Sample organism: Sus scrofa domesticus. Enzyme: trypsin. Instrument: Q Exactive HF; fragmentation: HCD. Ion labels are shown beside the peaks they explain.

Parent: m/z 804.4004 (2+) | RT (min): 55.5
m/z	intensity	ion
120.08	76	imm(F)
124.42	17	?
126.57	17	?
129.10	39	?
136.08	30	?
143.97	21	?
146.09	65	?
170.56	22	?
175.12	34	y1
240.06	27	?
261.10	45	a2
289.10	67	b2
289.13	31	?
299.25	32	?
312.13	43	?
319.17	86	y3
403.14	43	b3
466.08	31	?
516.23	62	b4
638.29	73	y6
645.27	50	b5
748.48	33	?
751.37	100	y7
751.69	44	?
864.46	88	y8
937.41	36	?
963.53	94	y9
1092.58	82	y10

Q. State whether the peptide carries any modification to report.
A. Yes. Reportable: carbamidomethylation on the N-terminus and carbamidomethylation on C2.

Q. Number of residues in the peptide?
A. It contains 14 residues.

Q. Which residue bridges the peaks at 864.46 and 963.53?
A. Observed 99.07, residue mass 99.07, matched to valine (V).

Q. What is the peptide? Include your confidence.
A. (cam)-AC(cam)NLEVILGFDGSR (probable, 90%)

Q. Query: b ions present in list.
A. b2, b3, b4 and b5.